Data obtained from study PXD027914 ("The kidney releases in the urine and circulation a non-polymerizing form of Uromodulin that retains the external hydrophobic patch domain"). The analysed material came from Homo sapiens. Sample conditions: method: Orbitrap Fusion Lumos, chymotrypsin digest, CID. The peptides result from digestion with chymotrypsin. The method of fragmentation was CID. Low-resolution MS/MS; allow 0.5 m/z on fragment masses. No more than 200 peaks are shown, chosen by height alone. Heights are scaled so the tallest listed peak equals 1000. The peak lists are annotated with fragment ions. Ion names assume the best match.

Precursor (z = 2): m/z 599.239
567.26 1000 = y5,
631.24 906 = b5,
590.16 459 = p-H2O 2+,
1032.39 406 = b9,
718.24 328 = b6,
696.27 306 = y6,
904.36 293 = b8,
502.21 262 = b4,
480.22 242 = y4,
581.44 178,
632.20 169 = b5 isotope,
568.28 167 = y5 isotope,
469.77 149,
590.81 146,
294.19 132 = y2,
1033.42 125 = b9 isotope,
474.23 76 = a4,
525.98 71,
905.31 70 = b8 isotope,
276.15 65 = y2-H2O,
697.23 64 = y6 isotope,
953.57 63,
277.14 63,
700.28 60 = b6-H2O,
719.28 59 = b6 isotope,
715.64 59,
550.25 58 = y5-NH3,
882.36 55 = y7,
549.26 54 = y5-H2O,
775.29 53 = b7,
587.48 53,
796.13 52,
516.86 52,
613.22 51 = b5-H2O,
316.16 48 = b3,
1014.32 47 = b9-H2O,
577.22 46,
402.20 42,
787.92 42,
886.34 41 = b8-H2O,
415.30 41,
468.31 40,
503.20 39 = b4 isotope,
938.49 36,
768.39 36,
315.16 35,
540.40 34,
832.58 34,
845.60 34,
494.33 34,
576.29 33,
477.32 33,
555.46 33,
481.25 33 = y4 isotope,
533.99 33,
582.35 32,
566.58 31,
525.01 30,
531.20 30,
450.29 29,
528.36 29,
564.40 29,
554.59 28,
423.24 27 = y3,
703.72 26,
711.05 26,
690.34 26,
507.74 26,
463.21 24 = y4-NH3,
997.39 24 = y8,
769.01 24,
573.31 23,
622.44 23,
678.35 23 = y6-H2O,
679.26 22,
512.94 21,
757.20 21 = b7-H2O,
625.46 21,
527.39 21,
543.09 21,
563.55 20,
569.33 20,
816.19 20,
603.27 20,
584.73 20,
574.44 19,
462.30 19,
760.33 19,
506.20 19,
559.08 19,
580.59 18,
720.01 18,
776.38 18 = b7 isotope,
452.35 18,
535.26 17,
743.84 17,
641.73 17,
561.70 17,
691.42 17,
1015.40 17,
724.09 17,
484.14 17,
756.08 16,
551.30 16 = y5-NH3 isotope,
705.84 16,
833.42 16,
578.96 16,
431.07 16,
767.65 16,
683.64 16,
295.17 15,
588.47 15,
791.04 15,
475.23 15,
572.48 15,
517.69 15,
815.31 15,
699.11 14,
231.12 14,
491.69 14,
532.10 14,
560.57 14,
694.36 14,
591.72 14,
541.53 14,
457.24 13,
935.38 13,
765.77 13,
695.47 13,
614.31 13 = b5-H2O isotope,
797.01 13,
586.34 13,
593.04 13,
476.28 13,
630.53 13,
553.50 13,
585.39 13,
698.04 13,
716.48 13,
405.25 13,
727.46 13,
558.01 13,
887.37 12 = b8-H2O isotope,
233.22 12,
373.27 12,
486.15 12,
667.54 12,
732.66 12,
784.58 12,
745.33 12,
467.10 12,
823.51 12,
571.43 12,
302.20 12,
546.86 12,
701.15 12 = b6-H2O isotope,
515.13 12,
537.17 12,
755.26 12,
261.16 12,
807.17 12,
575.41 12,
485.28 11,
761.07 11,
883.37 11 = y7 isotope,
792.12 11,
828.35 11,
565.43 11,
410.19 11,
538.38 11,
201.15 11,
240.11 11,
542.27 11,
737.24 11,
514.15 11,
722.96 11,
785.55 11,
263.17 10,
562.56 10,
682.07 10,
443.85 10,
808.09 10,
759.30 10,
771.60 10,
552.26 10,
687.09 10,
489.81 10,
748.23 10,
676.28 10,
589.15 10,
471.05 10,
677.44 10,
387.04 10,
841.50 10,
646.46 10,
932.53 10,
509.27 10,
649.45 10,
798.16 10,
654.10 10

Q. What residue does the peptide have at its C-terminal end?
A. F, phenylalanine.

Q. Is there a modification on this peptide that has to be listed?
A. Modifications to report: none.

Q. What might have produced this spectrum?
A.
- AEDWESGEQF, 99%

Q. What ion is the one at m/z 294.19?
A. Ion y2 is the peak at m/z 294.19: the last 2 residues (QF), charge 1+.

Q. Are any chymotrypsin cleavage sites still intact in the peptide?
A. 1 altogether: after W4.